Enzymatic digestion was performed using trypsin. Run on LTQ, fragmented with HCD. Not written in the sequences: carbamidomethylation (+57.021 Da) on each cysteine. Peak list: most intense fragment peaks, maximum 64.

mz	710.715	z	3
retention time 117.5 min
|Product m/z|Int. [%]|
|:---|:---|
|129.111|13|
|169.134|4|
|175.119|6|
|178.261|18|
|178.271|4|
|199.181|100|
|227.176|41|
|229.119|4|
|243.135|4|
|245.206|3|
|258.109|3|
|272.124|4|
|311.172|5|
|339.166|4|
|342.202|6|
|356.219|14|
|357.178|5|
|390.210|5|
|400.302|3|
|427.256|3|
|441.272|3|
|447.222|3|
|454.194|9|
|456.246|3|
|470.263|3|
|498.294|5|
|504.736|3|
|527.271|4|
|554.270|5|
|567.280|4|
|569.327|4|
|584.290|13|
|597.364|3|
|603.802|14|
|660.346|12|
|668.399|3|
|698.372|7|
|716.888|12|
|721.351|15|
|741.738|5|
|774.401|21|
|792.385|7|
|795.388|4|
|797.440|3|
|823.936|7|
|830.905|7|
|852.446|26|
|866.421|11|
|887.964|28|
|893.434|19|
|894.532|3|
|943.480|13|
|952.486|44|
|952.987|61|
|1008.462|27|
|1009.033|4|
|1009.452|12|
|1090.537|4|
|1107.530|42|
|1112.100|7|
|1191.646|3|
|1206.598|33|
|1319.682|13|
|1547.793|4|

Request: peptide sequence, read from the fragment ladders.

The neutral mass is 2129.123 Da for the 3+ precursor at m/z 710.715.

y ladder, read from the C-terminal end, beginning with water plus a proton (19.018):
y1 175.119: +156.101 = R
y3 390.210: +215.091 = maybe N + T, or Q + S; order not shown
y4 527.271: +137.061 = H
y5 584.290: +57.019 = G
y6 721.351: +137.061 = H
y7 792.385: +71.034 = A
y8 893.434: +101.049 = T
y9 1008.462: +115.028 = D
y10 1107.530: +99.068 = V
y11 1206.598: +99.068 = V
y12 1319.682: +113.084 = L/I
y14 1547.793: +228.111 = maybe D + L/I, or E + V, or M + P; order not shown
Taking the last y ion from MH+ leaves 582.34 = a gap of unknown composition

b ladder as read from the N-terminus, with a proton (1.007) as the base:
b2 227.176: +226.169 = perhaps L/I + L/I
b3 356.219: +129.043 = E
b4 427.256: +71.037 = A
b(n) 698.372: +271.116 = maybe D + R; order not shown

The complement of y 1547.793 lies 156.09 from b 427.256: maybe R, or G + V; order not shown
The complement of y 1547.793 lies 115.03 from b 698.372: D
The complement of y 1319.682 lies 113.08 from b 698.372: L/I

So far the sequence reads <gap 226.169>EA<gap 156.09>DLLVVDTAHGH<gap 215.091>R, with masses in place of the unread parts. Mass does not tell L from I, so L stands for either.

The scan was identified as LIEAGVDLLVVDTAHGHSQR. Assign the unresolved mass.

LI accounts for the 226.169 gap (calc. 226.168).
GV accounts for the 156.09 gap (calc. 156.090).
SQ accounts for the 215.091 gap (calc. 215.091).
Total: 2129.123 Da calculated, 2129.123 Da from the precursor.

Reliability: high
Peaks accounted for: 175.12 y1, 390.21 y3, 527.27 y4, 584.29 y5, 721.35 y6, 792.39 y7, 893.43 y8, 447.22 y8 2+, 1008.46 y9, 504.74 y9 2+, 1107.53 y10, 554.27 y10 2+, 1206.60 y11, 603.80 y11 2+, 1319.68 y12, 660.35 y12 2+, 716.89 y13 2+, 1547.79 y14, 774.40 y14 2+, 823.94 y15 2+, 852.45 y16 2+, 887.96 y17 2+, 952.49 y18 2+, 1009.03 y19 2+, 227.18 b2, 356.22 b3, 427.26 b4, 698.37 b7, 943.48 y18-H2O 2+, 199.18 a2, 229.12 int DL, 243.14 int IE, 258.11 int EAG, 272.12 int GVD, 342.20 int DLL, 357.18 int EAGV, 441.27 int VDLL, 952.99 y18 2+ M+1